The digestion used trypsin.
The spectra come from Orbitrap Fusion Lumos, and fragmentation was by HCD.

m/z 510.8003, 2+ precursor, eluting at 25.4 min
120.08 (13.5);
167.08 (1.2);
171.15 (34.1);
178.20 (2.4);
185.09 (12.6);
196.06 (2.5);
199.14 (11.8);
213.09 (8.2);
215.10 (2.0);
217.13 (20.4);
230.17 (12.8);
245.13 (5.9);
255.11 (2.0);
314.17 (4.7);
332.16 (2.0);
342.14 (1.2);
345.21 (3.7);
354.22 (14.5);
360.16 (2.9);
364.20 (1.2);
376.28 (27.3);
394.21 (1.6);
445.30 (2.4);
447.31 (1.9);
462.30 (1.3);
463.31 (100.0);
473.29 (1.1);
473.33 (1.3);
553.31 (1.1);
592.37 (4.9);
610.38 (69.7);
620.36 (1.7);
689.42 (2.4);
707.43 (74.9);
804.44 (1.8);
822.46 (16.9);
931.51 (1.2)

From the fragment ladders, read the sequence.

The neutral mass is 1019.586 Da for the 2+ precursor at m/z 510.8003.

y ions: C-terminus first, starting mass water plus a proton (19.018):
y1 376.28: +357.26 = K(+229.16)
y2 463.31: +87.03 = S
y3 610.38: +147.07 = F
y4 707.43: +97.05 = P
y5 822.46: +115.03 = D
Intact peptide (MH+) less the final y ion: 198.13 = tentatively V + V

b ions, from the N-terminus, starting at a proton (1.007):
b2 199.14: +198.13 = tentatively V + V
b3 314.17: +115.03 = D

The steps fix <198.13>DPFSK[TMT6plex], where a mass stands for residues that they leave open.

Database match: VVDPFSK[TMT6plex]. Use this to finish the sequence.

198.13: VV, 198.137 by calculation
Its calculated mass is 1019.585 Da, and the precursor gives 1019.586.

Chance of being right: 0.98
Assignments:
- y1, 376.28
- y2, 463.31
- y3, 610.38
- y4, 707.43
- y4++, 354.22
- y5, 822.46
- b2, 199.14
- b3, 314.17
- y2-H2O, 445.30
- y3-H2O, 592.37
- y4-H2O, 689.42
- y4-H2O++, 345.21
- y5-H2O, 804.44
- a2, 171.15
- internal-DP-CO, 185.09
- internal-DP, 213.09
- internal-VD, 215.10
- internal-PF-CO, 217.13
- internal-PF, 245.13
- internal-PFS, 332.16
- internal-DPF, 360.16
- Imm-F, 120.08
- intact tag, 230.17